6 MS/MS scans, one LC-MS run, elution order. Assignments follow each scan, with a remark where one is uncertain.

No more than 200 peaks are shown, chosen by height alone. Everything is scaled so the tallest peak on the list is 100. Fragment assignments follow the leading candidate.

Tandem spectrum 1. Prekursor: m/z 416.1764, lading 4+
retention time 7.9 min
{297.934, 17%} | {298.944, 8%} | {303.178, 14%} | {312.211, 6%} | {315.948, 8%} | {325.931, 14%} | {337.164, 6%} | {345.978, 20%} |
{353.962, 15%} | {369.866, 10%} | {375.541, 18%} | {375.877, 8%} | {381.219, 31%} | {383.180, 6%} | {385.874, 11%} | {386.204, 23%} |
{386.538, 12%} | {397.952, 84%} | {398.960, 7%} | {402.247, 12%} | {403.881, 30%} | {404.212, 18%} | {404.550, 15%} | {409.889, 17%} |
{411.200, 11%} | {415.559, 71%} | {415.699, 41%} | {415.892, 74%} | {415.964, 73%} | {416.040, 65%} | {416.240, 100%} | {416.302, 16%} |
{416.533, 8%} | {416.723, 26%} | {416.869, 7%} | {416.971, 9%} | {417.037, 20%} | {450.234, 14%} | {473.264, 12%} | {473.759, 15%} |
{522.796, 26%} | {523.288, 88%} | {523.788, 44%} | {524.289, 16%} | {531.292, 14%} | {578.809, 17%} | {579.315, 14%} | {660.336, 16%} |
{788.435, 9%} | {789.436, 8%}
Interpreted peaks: no assignments
Match: none found
Precursor neutral mass: 1660.676 Da

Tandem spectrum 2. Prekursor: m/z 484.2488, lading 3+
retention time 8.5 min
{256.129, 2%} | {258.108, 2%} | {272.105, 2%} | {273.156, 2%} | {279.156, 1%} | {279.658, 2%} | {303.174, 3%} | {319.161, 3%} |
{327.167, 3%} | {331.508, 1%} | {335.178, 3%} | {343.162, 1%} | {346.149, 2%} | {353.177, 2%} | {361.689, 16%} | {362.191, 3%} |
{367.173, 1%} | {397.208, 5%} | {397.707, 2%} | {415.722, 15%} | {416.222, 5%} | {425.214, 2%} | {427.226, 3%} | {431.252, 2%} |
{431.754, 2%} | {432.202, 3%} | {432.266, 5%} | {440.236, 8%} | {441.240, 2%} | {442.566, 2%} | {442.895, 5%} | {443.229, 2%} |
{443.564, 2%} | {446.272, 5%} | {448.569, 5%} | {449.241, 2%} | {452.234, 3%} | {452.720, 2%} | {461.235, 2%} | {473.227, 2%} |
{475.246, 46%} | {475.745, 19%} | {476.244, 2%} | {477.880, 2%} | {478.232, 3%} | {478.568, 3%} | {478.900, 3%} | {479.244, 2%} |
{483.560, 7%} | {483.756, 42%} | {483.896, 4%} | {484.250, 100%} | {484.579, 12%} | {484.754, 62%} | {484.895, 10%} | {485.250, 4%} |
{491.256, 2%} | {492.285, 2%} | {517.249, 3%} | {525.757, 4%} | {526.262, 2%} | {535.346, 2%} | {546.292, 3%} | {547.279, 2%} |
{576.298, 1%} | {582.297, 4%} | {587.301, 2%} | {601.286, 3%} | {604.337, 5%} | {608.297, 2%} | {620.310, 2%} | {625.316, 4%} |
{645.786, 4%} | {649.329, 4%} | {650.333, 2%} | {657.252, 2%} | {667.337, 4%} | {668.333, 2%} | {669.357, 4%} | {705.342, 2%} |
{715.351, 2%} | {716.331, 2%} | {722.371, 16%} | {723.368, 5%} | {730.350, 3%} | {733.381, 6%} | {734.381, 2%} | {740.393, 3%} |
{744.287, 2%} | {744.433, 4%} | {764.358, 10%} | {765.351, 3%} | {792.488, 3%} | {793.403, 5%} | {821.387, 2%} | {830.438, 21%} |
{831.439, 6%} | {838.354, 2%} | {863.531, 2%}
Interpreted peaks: no assignments
Match: unassigned
Precursor neutral mass: 1449.725 Da

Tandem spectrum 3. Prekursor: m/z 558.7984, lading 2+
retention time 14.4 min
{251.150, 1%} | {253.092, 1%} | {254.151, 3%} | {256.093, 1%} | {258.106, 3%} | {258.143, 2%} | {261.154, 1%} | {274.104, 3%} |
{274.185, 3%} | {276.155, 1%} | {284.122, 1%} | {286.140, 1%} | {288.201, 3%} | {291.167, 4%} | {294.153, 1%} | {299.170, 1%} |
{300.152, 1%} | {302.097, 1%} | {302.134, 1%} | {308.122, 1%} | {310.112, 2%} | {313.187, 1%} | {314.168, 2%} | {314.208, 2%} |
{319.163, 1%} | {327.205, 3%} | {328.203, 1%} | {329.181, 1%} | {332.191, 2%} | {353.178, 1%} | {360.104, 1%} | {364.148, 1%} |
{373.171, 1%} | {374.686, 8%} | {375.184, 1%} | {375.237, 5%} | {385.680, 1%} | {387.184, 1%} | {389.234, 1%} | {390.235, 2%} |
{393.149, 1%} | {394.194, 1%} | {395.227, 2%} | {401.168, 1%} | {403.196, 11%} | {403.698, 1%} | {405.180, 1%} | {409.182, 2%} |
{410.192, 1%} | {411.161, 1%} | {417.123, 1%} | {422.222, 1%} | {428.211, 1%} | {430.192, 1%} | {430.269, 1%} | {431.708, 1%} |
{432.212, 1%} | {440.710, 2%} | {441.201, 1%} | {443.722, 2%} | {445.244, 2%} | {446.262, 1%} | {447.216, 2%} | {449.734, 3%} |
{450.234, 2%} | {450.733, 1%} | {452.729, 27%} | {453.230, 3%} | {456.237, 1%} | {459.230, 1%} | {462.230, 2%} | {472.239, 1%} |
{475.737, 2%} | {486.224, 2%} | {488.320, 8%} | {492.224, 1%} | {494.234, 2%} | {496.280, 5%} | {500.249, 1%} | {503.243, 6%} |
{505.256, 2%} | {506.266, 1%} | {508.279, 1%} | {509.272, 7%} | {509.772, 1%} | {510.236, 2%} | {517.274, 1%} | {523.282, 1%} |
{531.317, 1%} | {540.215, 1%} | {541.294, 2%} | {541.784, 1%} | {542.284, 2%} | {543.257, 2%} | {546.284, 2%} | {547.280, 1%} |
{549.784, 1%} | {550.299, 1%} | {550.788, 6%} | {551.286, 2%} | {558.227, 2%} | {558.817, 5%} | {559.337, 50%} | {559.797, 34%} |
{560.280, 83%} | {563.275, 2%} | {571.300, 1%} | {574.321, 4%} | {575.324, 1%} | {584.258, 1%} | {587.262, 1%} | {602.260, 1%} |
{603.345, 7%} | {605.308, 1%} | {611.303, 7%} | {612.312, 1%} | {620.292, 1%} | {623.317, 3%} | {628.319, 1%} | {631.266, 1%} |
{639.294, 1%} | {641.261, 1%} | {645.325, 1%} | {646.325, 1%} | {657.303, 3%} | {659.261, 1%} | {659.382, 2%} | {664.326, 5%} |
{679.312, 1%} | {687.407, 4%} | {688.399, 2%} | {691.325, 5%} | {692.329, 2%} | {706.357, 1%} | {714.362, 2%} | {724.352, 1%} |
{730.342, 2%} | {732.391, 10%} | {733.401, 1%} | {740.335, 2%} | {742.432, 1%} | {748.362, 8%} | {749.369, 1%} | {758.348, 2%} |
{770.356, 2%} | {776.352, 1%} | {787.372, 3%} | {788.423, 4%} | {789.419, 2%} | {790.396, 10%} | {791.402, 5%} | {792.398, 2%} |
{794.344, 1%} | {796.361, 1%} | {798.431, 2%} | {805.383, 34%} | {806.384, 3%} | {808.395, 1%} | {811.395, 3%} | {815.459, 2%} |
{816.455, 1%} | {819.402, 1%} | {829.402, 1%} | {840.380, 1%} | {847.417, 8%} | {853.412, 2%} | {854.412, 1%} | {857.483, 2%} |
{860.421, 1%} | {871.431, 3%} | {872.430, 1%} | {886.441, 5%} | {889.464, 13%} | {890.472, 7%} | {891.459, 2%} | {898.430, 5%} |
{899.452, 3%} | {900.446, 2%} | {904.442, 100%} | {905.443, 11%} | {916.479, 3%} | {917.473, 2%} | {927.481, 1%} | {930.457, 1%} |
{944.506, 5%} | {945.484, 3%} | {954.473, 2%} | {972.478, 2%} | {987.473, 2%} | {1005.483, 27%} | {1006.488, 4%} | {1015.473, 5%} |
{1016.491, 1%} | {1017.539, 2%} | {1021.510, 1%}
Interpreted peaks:
291.167: y3 +SGK
390.235: y4 +V
505.256: y5 +D
620.292: y6 +D
691.325: y7 +A
790.396: y8 +V
889.464: y9 +V
445.244: y9++
327.205: b3 +NIV
302.134: y6-NH3++
387.184: y8-NH3++
692.329: y7 M+1
791.402: y8 M+1
890.472: y9 M+1
Match: NIVVADDVSGK
Confidence: probable
Competing matches: none
Chemical formula: C47H81N13O18
Calculated monoisotopic mass: 1115.5823 Da
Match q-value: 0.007
Precursor neutral mass: 1115.582 Da
Probably mixed in: LTGDEDLTVR [z=2] - y3 375.237, y4 488.320, y5 603.345, y6 732.391, y7 847.417, y8 904.442, y9 1005.483

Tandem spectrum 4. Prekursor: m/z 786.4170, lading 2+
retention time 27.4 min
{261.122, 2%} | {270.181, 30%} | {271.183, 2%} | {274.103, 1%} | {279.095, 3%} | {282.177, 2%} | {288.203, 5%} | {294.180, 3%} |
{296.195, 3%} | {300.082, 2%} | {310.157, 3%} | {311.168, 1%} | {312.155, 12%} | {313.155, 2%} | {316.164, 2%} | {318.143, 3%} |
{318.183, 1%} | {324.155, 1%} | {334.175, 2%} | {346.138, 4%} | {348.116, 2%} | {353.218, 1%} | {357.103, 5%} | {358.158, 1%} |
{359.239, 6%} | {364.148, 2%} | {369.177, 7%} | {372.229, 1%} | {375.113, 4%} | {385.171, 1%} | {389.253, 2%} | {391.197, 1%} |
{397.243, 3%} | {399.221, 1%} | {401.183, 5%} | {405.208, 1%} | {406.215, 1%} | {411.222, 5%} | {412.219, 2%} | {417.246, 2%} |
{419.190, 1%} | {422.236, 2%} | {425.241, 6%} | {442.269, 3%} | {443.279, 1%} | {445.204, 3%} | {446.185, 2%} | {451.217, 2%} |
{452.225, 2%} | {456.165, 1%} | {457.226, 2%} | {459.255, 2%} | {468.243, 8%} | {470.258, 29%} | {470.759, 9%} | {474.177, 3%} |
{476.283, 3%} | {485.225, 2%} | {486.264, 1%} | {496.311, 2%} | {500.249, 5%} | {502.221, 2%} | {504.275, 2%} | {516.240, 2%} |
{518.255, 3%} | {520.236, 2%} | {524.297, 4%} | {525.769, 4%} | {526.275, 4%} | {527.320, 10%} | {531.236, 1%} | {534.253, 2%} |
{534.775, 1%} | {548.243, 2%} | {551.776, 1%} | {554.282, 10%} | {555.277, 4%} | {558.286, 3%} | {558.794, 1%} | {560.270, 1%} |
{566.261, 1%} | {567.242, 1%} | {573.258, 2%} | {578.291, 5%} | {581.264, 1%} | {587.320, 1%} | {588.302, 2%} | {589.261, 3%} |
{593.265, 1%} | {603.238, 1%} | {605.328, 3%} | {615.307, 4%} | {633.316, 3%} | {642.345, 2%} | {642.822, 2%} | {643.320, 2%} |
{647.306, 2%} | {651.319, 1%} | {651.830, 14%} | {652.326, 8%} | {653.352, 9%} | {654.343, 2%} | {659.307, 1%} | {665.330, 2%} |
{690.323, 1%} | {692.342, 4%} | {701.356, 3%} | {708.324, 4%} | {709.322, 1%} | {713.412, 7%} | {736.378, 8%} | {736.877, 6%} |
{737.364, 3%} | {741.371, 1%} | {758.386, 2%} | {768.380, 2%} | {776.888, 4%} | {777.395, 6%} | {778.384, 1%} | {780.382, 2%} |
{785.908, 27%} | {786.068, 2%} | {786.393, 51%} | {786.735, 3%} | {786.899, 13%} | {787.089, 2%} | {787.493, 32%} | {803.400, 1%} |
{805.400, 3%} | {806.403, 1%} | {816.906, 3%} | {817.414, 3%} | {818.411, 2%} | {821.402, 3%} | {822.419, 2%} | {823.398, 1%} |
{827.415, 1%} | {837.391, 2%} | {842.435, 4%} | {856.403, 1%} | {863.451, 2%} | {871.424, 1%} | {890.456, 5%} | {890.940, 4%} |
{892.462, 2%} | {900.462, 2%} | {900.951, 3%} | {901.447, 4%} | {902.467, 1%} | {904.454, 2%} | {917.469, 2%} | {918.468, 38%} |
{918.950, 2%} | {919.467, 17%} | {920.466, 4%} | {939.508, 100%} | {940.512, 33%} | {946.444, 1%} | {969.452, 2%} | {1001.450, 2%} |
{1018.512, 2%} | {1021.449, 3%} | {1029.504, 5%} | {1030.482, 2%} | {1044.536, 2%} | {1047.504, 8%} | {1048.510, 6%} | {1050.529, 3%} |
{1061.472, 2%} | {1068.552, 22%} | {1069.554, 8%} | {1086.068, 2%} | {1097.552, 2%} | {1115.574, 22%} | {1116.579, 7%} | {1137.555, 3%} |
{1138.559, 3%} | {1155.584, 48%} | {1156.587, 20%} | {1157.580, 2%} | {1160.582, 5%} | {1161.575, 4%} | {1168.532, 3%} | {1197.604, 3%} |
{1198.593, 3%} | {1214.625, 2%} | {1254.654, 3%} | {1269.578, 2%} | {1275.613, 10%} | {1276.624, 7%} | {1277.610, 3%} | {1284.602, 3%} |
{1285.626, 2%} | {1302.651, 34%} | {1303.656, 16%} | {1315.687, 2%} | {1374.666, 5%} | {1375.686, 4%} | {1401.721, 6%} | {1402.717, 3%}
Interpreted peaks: no assignments
Match: no confident match
Precursor neutral mass: 1570.819 Da

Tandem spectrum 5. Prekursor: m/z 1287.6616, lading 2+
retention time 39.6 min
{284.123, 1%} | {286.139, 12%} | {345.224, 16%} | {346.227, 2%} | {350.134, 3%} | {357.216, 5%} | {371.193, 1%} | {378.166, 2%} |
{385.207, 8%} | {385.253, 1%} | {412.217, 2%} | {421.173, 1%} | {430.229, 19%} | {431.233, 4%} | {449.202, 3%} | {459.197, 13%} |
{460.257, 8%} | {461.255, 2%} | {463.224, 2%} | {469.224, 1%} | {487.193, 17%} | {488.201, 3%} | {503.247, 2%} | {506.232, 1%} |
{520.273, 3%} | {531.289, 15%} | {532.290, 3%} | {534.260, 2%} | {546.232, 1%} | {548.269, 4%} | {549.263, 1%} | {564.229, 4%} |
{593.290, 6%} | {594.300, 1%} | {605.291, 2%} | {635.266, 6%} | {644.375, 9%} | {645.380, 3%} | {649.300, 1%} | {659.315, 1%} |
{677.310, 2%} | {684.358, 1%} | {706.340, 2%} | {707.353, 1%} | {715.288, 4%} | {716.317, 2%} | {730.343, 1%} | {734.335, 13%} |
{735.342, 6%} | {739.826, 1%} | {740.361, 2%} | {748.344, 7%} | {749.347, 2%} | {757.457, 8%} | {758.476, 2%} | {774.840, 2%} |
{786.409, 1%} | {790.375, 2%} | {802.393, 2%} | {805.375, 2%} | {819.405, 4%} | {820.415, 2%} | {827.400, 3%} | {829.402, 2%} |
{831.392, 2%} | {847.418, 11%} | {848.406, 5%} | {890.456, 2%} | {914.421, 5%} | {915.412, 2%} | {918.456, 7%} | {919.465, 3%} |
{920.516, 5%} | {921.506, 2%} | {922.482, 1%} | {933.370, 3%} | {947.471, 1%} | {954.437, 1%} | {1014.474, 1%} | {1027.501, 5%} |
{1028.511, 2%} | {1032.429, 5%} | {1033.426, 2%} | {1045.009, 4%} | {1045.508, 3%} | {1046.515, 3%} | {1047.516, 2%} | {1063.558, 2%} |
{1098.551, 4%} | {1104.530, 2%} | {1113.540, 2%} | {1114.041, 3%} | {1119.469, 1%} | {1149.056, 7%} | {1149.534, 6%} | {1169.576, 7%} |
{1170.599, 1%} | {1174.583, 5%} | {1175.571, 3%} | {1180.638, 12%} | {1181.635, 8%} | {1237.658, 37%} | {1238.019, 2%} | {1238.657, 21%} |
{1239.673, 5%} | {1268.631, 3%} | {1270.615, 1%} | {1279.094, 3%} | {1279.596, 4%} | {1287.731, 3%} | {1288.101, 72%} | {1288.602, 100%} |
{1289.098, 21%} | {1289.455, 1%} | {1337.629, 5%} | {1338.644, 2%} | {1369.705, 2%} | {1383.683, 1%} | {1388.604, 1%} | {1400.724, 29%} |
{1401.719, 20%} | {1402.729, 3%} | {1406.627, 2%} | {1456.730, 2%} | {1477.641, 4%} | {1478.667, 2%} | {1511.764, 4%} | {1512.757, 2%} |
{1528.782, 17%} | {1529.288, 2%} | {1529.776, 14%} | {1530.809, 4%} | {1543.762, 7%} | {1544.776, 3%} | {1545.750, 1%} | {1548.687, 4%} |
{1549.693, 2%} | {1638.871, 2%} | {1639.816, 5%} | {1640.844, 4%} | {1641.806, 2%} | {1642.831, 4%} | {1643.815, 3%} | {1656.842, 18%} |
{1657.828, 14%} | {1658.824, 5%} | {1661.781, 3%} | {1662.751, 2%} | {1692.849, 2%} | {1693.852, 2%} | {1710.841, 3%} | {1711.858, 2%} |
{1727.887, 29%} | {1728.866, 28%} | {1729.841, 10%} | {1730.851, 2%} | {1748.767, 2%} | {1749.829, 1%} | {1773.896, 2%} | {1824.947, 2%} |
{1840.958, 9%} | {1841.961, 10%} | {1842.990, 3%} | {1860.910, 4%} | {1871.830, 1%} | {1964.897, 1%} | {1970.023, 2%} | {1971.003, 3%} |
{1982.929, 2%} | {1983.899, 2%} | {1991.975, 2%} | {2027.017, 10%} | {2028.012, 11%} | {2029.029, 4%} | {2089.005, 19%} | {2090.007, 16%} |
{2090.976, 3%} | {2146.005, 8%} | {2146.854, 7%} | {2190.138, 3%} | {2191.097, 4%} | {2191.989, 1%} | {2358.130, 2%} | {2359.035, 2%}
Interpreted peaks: no assignments
Match: none found
Precursor neutral mass: 2573.309 Da
Part of the spectrum fits: AVDVYGEIAQQYGPYYLIADIGR [z=2] - b3 286.139, y3 345.224, b4 385.207, y5 531.289, b5 548.269, b6 605.291, y6 644.375, b7 734.335, y7 757.457, b8 847.418, b9 918.456, y8 920.516, b10 1046.515, y10 1180.638, y11 1237.658, b12 1337.629, y12 1400.724, y13 1528.782, y14 1656.842, y16 1840.958, y18 2027.017

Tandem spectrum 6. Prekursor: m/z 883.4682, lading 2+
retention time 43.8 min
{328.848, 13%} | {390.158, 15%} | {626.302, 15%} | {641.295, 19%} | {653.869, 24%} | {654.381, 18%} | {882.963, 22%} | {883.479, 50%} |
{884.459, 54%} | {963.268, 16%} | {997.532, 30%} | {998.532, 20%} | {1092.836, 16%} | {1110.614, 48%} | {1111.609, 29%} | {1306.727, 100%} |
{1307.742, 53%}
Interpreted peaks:
997.532: y8
1110.614: y9 +L
1306.727: y11 +PV
653.869: y11++
998.532: y8 M+1
1111.609: y9 M+1
Match: VSGDTPVLLC[Carbamidomethyl]FLFAAR
Confidence: uncertain
Competing matches: none
Precursor neutral mass: 1764.922 Da

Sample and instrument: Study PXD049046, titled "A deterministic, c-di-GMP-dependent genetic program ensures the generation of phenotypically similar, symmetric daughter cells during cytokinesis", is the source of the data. Species of origin: Myxococcus xanthus. The sample: material: cells; treatment: biotin 100 µM and cephalexin 35 µg/ml; time: 4 h; medium: 1% CTT liquid medium; extract: streptavidin enrichment of biotinylated proteins, on-bead tryptic digest. The digestion used trypsin. The measurements used Orbitrap Exploris 480 as the mass spectrometer and HCD for fragmentation.